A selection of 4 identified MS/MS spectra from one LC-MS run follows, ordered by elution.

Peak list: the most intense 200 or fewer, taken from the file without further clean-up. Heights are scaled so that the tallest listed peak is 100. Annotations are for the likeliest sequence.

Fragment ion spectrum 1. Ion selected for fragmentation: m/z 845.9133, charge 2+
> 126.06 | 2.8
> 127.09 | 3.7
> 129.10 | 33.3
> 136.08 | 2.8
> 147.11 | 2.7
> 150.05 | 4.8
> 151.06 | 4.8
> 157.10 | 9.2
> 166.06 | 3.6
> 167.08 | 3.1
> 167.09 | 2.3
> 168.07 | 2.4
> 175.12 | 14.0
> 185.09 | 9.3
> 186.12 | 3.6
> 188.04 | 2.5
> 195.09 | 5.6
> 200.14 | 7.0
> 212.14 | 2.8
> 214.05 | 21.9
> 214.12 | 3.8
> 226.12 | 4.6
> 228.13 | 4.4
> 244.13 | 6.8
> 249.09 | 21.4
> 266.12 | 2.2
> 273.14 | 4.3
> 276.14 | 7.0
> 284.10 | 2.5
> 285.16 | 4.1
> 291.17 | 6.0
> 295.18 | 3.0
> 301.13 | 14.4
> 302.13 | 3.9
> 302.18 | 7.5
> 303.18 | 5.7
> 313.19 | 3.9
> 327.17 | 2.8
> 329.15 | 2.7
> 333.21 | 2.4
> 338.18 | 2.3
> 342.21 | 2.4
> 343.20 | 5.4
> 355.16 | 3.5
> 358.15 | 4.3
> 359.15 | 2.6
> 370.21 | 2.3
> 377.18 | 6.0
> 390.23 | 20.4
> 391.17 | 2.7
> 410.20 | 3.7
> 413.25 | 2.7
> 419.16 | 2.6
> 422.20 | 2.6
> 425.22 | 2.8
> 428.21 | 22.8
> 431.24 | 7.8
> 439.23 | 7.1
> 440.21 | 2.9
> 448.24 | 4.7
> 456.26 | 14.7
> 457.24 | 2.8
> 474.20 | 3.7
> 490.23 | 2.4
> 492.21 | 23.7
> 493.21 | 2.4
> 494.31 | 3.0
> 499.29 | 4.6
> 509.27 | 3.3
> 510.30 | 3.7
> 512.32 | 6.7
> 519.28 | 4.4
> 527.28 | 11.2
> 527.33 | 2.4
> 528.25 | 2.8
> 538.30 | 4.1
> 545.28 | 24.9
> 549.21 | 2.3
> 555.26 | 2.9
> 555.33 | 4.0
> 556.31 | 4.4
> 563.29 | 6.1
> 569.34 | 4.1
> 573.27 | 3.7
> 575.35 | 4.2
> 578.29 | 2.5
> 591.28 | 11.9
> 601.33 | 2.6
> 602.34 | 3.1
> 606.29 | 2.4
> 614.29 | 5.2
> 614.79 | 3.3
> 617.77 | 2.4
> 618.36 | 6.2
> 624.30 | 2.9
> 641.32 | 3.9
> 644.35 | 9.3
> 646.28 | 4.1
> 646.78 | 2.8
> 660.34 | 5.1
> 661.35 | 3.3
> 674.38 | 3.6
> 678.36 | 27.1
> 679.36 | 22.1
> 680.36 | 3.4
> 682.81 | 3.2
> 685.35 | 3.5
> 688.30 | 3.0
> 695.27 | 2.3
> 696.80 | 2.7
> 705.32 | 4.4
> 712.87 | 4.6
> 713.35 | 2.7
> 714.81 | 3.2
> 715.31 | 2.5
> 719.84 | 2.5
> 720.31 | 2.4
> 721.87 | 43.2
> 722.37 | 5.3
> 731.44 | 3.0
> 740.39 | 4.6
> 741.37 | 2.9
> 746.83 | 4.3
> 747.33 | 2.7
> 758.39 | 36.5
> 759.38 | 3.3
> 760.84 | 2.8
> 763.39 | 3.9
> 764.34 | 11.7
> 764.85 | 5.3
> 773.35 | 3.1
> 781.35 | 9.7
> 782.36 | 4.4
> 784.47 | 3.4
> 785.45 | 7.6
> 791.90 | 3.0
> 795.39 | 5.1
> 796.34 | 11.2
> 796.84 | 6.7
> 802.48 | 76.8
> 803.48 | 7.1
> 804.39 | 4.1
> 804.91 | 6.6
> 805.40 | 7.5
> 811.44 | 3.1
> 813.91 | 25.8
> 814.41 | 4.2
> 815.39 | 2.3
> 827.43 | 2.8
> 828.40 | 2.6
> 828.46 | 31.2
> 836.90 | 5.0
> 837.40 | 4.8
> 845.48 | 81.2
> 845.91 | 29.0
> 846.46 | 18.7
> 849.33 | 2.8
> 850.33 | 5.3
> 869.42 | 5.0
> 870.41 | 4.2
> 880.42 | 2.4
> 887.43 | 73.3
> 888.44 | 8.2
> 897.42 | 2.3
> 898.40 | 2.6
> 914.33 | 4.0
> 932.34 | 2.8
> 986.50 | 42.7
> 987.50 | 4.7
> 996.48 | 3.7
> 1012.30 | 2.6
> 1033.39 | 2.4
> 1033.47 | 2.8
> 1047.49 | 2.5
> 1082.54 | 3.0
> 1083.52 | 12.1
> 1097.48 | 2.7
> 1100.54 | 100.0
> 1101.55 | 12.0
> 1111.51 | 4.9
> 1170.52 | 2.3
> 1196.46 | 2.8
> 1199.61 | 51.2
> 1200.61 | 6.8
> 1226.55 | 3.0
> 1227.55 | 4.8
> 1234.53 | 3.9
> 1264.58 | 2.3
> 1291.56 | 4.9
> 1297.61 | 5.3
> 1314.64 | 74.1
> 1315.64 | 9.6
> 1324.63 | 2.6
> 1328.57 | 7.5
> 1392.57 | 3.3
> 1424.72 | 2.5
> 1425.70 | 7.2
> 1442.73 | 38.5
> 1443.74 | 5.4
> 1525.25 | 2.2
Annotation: 175.12 is y1, 303.18 is y2, 431.24 is y3, 545.28 is y4, 644.35 is y5, 758.39 is y6, 887.43 is y7, 986.50 is y8, 1100.54 is y9, 1199.61 is y10, 1314.64 is y11, 1442.73 is y12, 721.87 is y12^2, 795.39 is y13^2, 249.09 is b2, 377.18 is b3, 492.21 is b4, 591.28 is b5, 705.32 is b6, 804.39 is b7, 528.25 is y4-NH3, 741.37 is y6-NH3, 869.42 is y7-H2O, 870.41 is y7-NH3, 1082.54 is y9-H2O, 1083.52 is y9-NH3, 1297.61 is y11-NH3, 1424.72 is y12-H2O, 1425.70 is y12-NH3, 712.87 is y12-H2O^2, 713.35 is y12-NH3^2, 763.39 is y13-CH4SO^2, 185.09 is b2-CH4SO, 313.19 is b3-CH4SO, 428.21 is b4-CH4SO, 474.20 is b4-H2O, 527.28 is b5-CH4SO, 573.27 is b5-H2O, 641.32 is b6-CH4SO, 688.30 is b6-NH3, 740.39 is b7-CH4SO, 563.29 is a5, 813.91 is parent-CH4SO^2, 836.90 is parent-H2O^2, 845.91 is parent^2, 186.12 is internal VN-CO, 214.12 is internal VN, 244.13 is internal KD, 276.14 is internal M[Oxidation]K, 329.15 is internal DVN, 343.20 is internal KDV, 391.17 is internal M[Oxidation]KD, 457.24 is internal KDVN, 490.23 is internal M[Oxidation]KDV, 493.21 is b4 13C, 722.37 is y12^2 13C, 814.41 is parent-CH4SO^2 13C, 837.40 is parent-H2O^2 13C, 888.44 is y7 13C, 987.50 is y8 13C, 1101.55 is y9 13C, 1200.61 is y10 13C, 1315.64 is y11 13C, 1443.74 is y12 13C
Peptide matches: {"TM[Oxidation]KDVNVENVNQQR": 0.99}
Theoretical neutral mass: 1689.8104 Da | Mass error: +1.0 ppm | Protein's organism: Homo sapiens | Observed mass: 1689.812 Da

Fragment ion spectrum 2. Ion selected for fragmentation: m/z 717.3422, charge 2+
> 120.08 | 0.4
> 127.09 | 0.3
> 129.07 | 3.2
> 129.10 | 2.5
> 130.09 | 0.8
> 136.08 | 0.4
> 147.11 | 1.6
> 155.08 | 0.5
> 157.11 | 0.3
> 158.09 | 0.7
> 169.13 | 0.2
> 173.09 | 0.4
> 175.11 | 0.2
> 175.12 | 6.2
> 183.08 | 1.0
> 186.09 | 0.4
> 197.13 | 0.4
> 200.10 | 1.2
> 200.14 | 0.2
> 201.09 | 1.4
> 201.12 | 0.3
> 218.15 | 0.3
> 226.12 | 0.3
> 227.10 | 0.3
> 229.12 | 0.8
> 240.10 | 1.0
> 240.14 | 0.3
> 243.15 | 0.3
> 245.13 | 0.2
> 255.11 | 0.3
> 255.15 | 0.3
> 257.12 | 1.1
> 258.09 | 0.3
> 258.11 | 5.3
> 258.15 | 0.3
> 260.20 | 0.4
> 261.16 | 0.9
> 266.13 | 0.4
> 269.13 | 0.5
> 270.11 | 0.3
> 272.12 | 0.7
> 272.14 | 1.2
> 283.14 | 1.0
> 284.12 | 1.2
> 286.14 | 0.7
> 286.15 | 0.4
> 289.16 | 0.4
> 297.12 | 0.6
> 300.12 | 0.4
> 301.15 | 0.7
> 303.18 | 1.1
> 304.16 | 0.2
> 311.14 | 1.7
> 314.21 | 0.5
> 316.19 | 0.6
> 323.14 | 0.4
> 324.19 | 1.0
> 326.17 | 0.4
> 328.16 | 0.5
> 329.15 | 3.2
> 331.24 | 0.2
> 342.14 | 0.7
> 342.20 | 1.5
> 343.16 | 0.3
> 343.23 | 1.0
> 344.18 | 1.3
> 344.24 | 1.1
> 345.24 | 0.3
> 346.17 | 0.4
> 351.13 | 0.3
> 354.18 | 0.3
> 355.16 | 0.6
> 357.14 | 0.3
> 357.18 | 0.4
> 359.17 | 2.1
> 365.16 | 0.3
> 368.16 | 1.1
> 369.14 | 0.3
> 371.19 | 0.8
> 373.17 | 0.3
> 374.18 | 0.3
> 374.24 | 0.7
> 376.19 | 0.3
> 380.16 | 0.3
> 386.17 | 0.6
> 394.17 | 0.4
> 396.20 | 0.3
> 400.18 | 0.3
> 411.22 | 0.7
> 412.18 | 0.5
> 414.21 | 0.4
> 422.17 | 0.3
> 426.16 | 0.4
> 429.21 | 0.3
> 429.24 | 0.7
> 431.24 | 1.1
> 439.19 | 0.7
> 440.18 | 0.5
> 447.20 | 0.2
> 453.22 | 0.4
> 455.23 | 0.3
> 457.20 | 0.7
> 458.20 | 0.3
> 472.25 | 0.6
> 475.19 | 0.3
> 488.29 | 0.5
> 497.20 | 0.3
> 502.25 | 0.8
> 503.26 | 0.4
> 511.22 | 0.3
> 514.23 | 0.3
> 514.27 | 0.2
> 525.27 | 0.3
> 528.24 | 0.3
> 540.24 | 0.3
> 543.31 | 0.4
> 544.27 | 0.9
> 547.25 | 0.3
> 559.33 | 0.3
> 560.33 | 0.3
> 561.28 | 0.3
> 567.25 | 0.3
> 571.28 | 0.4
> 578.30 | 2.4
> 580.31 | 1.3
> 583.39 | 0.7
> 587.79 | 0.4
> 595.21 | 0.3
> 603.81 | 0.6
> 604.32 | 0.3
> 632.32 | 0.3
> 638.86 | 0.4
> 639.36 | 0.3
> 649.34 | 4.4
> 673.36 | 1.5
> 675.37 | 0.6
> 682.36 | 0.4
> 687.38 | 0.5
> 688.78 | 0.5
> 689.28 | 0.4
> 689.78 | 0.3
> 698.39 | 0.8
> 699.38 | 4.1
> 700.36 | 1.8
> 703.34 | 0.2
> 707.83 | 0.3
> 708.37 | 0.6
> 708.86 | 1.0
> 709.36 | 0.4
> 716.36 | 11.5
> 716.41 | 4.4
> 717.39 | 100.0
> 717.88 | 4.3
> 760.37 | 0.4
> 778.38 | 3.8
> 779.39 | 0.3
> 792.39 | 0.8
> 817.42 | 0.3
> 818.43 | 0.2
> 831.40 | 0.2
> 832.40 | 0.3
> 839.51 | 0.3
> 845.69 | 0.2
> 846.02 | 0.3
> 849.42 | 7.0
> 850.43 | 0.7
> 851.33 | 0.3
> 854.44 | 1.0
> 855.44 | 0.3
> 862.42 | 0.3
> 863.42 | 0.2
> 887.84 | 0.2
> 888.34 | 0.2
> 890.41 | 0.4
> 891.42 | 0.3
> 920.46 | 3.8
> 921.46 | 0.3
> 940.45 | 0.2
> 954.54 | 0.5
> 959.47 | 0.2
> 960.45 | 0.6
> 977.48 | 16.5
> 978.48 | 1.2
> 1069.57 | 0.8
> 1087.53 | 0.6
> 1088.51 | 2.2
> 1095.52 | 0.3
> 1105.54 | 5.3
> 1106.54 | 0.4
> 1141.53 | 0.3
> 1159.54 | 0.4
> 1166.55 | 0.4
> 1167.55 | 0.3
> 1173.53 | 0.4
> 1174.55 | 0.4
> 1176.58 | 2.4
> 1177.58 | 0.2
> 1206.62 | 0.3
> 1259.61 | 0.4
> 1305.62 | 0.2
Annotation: 175.12 is y1, 303.18 is y2, 431.24 is y3, 578.30 is y4, 649.34 is y5, 778.38 is y6, 849.42 is y7, 920.46 is y8, 977.48 is y9, 1105.54 is y10, 1176.58 is y11, 1305.62 is y12, 129.07 is b2, 258.11 is b3, 329.15 is b4, 457.20 is b5, 514.23 is b6, 157.11 is y1-H2O, 158.09 is y1-NH3, 286.15 is y2-NH3, 414.21 is y3-NH3, 561.28 is y4-NH3, 632.32 is y5-NH3, 760.37 is y6-H2O, 831.40 is y7-H2O, 832.40 is y7-NH3, 959.47 is y9-H2O, 960.45 is y9-NH3, 1087.53 is y10-H2O, 1088.51 is y10-NH3, 544.27 is y10-H2O^2, 240.10 is b3-H2O, 311.14 is b4-H2O, 439.19 is b5-H2O, 440.18 is b5-NH3, 497.20 is b6-NH3, 567.25 is b7-H2O, 301.15 is a4, 429.21 is a5, 173.09 is internal AE-CO, 183.08 is internal AE-H2O, 186.09 is internal QG, 200.10 is internal AQ, 201.09 is internal AE, 257.12 is internal QQ, 272.12 is internal AEA, 328.16 is internal AQGA, 343.16 is internal AAEA, 386.17 is internal EAQG, 400.18 is internal AEAQ, 120.08 is Imm-F, 779.39 is y6 13C, 850.43 is y7 13C, 921.46 is y8 13C, 978.48 is y9 13C, 1106.54 is y10 13C, 1177.58 is y11 13C
Peptide matches: {"GAEAQGAAEAFQQR": 0.99}
Theoretical neutral mass: 1432.6695 Da | Mass error: +0.2 ppm | Protein's organism: Homo sapiens | Observed mass: 1432.670 Da

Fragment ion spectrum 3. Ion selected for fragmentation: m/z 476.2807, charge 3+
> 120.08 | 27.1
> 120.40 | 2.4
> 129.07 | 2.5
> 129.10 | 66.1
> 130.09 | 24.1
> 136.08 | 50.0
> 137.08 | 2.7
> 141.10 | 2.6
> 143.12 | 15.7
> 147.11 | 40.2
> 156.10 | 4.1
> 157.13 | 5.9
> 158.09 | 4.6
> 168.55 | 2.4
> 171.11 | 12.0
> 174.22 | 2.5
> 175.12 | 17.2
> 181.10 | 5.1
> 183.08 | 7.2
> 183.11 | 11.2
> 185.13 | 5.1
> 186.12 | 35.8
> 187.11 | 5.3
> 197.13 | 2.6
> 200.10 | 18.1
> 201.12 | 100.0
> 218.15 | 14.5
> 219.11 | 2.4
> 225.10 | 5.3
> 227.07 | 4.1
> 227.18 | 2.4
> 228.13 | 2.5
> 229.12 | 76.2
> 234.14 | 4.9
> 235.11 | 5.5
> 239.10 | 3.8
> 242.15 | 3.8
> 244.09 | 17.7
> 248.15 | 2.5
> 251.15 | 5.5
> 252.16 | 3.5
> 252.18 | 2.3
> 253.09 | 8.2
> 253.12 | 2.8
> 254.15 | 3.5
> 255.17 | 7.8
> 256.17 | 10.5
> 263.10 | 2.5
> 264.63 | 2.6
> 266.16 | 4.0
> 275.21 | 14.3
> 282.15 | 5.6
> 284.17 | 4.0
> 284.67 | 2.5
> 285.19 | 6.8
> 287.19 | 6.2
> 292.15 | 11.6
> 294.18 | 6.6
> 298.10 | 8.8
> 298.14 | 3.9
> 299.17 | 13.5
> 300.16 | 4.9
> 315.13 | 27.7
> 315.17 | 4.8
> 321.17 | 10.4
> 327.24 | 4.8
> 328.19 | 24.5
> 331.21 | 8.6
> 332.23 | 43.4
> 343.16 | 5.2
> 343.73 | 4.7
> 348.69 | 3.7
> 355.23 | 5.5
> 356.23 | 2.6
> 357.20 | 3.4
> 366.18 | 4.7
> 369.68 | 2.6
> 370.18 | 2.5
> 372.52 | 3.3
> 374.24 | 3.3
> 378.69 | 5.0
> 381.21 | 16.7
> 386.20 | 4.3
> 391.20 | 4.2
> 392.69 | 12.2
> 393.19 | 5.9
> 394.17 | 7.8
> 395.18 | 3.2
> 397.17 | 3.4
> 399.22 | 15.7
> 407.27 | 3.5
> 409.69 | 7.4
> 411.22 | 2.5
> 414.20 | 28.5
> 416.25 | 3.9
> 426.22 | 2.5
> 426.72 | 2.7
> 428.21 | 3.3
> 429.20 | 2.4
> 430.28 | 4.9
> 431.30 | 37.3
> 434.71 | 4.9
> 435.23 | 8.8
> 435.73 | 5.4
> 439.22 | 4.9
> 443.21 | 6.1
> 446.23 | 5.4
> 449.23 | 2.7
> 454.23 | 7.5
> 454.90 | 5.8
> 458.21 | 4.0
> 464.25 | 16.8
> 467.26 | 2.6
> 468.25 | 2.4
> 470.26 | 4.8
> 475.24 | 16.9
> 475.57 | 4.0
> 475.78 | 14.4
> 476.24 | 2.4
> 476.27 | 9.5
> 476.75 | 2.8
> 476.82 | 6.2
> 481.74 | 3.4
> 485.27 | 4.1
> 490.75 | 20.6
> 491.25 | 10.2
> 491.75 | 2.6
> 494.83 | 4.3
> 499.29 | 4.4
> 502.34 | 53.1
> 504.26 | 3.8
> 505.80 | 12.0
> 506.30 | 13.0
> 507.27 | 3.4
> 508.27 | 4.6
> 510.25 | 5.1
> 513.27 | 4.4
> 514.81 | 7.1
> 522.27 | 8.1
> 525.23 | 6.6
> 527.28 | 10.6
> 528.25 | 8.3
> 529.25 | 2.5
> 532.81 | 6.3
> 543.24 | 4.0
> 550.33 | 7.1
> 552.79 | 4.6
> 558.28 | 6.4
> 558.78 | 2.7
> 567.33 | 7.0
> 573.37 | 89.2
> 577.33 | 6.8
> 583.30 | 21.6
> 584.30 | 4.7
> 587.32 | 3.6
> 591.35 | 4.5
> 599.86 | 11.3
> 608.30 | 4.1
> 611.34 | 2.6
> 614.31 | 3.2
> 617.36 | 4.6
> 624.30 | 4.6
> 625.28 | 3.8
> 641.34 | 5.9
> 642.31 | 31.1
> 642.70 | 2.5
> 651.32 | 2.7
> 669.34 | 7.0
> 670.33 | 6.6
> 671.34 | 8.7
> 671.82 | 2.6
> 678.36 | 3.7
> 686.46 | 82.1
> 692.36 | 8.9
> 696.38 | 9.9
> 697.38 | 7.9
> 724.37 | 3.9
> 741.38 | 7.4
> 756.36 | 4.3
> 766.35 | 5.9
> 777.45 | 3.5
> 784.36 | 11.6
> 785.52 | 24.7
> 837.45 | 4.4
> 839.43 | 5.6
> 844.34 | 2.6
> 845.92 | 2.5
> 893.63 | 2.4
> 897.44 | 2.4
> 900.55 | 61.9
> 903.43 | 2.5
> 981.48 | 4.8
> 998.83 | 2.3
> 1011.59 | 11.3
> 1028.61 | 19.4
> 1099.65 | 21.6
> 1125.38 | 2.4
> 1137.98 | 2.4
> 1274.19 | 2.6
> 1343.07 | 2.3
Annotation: 147.11 is y1, 275.21 is y2, 332.23 is y3, 431.30 is y4, 502.34 is y5, 573.37 is y6, 287.19 is y6^2, 686.46 is y7, 343.73 is y7^2, 785.52 is y8, 900.55 is y9, 1028.61 is y10, 514.81 is y10^2, 1099.65 is y11, 550.33 is y11^2, 599.86 is y12^2, 229.12 is b2, 328.19 is b3, 399.22 is b4, 527.28 is b5, 642.31 is b6, 741.38 is b7, 129.10 is y1-H2O, 130.09 is y1-NH3, 1011.59 is y10-NH3, 505.80 is y10-H2O^2, 506.30 is y10-NH3^2, 591.35 is y12-NH3^2, 381.21 is b4-H2O, 510.25 is b5-NH3, 624.30 is b6-H2O, 625.28 is b6-NH3, 201.12 is a2, 499.29 is a5, 614.31 is a6, 143.12 is internal VA-CO, 157.13 is internal LA-CO, 171.11 is internal VA, 185.13 is internal LA, 186.12 is internal GK, 200.10 is internal AQ, 228.13 is internal AVG, 242.15 is internal AAV, 244.09 is internal QD, 256.17 is internal LAA, 282.15 is internal EVA-H2O, 285.19 is internal VGK, 299.17 is internal VAQ, 300.16 is internal EVA, 315.13 is internal AQD, 343.16 is internal QDV, 355.23 is internal VLAA, 356.23 is internal AVGK, 414.20 is internal VAQD, 428.21 is internal EVAQ
Peptide matches: {"VEVAQDVLAAVGKK": 0.99}
Theoretical neutral mass: 1425.8191 Da | Mass error: +0.8 ppm | Protein's organism: Homo sapiens | Observed mass: 1425.820 Da

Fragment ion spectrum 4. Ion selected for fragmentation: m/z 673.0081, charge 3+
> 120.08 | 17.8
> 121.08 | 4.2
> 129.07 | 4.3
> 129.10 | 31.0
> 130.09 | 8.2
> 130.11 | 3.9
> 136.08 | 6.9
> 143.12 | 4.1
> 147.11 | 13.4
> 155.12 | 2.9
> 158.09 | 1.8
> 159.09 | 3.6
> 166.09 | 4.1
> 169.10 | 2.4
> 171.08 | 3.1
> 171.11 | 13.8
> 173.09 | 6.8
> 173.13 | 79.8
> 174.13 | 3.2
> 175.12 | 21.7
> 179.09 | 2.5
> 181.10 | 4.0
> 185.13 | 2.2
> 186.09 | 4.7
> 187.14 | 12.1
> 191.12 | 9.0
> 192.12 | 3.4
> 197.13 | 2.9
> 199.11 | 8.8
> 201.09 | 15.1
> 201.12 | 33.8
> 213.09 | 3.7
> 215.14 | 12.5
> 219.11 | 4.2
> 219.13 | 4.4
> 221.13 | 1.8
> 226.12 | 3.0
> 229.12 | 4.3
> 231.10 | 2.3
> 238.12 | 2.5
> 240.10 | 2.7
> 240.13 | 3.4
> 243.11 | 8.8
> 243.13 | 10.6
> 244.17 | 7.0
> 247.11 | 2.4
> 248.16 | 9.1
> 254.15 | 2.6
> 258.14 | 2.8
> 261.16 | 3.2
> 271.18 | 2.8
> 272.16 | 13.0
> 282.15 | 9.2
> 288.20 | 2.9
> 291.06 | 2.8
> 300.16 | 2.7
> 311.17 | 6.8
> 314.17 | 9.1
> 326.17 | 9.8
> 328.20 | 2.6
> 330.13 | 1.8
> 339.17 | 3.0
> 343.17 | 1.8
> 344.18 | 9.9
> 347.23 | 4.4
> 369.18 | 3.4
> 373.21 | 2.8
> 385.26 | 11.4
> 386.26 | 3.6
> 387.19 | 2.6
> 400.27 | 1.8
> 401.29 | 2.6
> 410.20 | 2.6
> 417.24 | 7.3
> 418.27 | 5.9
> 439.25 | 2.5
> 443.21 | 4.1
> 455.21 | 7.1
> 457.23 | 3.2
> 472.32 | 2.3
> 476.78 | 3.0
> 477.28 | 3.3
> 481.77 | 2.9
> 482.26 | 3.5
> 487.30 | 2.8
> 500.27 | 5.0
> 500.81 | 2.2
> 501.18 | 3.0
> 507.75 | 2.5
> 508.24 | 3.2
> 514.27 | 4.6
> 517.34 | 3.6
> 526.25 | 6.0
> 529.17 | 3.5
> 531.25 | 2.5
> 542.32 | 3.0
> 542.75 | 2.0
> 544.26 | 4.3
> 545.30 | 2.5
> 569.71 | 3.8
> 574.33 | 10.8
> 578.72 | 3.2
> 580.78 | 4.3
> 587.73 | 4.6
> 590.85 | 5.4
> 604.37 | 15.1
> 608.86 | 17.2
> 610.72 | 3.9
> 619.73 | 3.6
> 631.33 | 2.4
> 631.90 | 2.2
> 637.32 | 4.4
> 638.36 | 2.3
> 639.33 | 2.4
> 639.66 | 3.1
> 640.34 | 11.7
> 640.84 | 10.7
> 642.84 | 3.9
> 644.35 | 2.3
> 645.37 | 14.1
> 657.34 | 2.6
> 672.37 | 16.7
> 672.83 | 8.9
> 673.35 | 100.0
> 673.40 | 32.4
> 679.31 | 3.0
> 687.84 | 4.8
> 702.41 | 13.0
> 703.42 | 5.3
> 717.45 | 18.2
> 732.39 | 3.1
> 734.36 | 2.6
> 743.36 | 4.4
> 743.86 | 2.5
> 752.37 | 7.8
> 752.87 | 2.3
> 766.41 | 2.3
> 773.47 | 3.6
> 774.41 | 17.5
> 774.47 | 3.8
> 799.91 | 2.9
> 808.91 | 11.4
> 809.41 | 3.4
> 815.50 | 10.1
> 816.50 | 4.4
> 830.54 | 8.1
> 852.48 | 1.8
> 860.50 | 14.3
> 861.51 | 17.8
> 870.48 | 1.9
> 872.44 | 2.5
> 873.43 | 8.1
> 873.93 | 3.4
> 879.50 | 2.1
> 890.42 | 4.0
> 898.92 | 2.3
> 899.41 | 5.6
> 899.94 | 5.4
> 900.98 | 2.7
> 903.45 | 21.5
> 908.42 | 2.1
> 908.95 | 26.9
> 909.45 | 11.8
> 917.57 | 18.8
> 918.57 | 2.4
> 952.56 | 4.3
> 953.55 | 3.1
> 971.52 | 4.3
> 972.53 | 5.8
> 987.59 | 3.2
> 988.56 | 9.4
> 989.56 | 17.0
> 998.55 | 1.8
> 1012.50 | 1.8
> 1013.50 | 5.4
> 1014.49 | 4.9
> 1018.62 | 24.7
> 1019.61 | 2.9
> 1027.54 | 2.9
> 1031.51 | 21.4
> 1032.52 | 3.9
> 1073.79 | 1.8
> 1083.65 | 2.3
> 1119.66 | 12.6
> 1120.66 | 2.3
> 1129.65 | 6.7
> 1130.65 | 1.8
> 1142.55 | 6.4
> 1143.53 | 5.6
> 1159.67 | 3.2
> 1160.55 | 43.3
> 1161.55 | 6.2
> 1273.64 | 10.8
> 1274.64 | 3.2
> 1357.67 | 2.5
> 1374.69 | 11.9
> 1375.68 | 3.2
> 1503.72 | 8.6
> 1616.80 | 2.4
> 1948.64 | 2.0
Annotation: 147.11 is y1, 244.17 is y2, 400.27 is y3, 487.30 is y4, 574.33 is y5, 645.37 is y6, 774.41 is y7, 903.45 is y8, 1031.51 is y9, 1160.55 is y10, 580.78 is y10^2, 1273.64 is y11, 637.32 is y11^2, 1374.69 is y12, 687.84 is y12^2, 1503.72 is y13, 752.37 is y13^2, 808.91 is y14^2, 873.43 is y15^2, 908.95 is y16^2, 201.12 is b2, 272.16 is b3, 129.10 is y1-H2O, 130.09 is y1-NH3, 1013.50 is y9-H2O, 1014.49 is y9-NH3, 507.75 is y9-NH3^2, 1142.55 is y10-H2O, 1143.53 is y10-NH3, 1357.67 is y12-NH3, 743.36 is y13-H2O^2, 799.91 is y14-H2O^2, 899.94 is y16-H2O^2, 254.15 is b3-H2O, 173.13 is a2, 173.09 is internal AE-CO, 185.13 is internal LA, 187.14 is internal TI-CO, 197.13 is internal TI-H2O, 201.09 is internal AE, 213.09 is internal ET-H2O, 215.14 is internal TI, 231.10 is internal ET, 243.13 is internal EL, 314.17 is internal LAE, 326.17 is internal LET-H2O, 330.13 is internal EEA, 344.18 is internal LET, 443.21 is internal AELE, 130.11 is y1-H2O 13C, 174.13 is a2 13C, 743.86 is y13-H2O^2 13C, 752.87 is y13^2 13C, 809.41 is y14^2 13C, 873.93 is y15^2 13C, 909.45 is y16^2 13C, 1032.52 is y9 13C, 1161.55 is y10 13C, 1274.64 is y11 13C, 1375.68 is y12 13C
Peptide matches: {"SLAELETIEQEEASSRPK": 0.99}
Theoretical neutral mass: 2016.0011 Da | Mass error: +0.7 ppm | Protein's organism: Homo sapiens | Observed mass: 2016.002 Da

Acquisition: The sample analysed here came from Homo sapiens. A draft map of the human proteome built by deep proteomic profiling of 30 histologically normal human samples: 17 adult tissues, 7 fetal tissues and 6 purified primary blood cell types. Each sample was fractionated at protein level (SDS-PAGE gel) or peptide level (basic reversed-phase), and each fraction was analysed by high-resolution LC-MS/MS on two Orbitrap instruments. Sample conditions: clinical group: histologically normal; time: fetal; material: gut; extract: basic reversed-phase peptide fractionation; method: basic reversed-phase fractionation, LTQ Orbitrap Elite; fraction: 21. Fragmentation by HCD.